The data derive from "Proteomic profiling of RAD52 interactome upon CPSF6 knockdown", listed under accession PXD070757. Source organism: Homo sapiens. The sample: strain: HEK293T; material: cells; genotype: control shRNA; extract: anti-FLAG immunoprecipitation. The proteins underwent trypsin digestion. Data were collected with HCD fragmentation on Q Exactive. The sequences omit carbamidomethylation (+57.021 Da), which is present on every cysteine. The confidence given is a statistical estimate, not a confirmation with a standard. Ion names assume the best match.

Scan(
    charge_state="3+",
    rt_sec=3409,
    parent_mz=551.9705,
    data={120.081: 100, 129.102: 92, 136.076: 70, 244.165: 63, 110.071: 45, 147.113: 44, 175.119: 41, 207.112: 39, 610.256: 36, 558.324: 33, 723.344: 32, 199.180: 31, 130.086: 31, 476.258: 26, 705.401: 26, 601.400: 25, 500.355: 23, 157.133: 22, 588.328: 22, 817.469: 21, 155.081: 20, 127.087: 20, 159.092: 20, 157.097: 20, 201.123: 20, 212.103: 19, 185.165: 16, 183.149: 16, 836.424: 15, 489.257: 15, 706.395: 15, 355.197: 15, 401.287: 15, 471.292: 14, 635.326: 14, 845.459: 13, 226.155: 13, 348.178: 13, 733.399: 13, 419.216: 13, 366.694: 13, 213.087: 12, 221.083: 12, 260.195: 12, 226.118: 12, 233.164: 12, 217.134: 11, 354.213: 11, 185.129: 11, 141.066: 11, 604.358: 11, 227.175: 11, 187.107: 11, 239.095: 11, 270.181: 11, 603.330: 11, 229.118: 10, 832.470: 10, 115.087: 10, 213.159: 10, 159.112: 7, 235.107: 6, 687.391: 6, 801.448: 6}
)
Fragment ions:
120.081: Imm-F
129.102: y1-H2O
244.165: y2
110.071: Imm-H
147.113: y1
610.256: b6
558.324: y5
723.344: b7
130.086: y1-NH3
836.424: b8
355.197: y3-NH3
471.292: y4
226.155: y2-H2O
354.213: y3-H2O
115.087: a2
801.448: y7-NH3
Peptide: AAHSNEILIFSVQPK 99%
Modified residues: none
Elemental formula: C75H120N20O22
Theoretical neutral mass: 1652.8886 Da
Precursor mass error: +0.6 ppm
Bonds covered: 7 of 14
Measured neutral mass: 1652.890 Da